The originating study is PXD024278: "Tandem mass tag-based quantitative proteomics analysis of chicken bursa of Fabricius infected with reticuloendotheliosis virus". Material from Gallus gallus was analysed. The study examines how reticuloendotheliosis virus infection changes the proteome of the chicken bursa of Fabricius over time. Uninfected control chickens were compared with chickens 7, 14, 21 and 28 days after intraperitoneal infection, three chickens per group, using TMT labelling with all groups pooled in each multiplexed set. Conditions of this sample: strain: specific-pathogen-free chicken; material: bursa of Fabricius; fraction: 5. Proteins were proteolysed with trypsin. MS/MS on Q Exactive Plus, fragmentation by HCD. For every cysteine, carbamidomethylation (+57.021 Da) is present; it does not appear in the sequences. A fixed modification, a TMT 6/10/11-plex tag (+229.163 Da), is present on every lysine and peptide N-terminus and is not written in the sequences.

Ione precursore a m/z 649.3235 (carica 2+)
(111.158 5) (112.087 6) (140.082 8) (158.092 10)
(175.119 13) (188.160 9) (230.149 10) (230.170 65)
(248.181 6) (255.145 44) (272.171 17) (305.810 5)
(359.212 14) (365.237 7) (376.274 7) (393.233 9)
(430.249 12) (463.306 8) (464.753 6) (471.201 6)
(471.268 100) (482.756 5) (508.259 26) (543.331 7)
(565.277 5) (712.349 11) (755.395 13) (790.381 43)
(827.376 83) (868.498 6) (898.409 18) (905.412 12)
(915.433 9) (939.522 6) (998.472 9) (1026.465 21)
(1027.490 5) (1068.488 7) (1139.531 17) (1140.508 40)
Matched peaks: 175.119 -> y1 +R; 272.171 -> y2 +P; 471.268 -> y4 +AQ; 790.381 -> y7 +GFD; 905.412 -> y8 +D; 393.233 -> b1 +Y; 508.259 -> b2 +D; 565.277 -> b3 +G; 712.349 -> b4 +F; 827.376 -> b5 +D; 898.409 -> b6 +A; 1026.465 -> b7 +Q; 158.092 -> y1-NH3; 255.145 -> y2-NH3; 365.237 -> a1; 998.472 -> a7; 112.087 -> Imm-R-NH3; 230.170 -> intact tag
Proposed sequence: YDGFDAQPR
Assignment confidence: 99%
Close rivals: none
Molecular formula: C55[13C]4H85N14[15N]O18
Monoisotopic mass: 1296.6302 Da
Intensity explained: 70%
Source protein: RNA-binding protein 14 (RBM14, A0A8V0X366)
Protein positions: 254-262
Order not shown by the fragments: none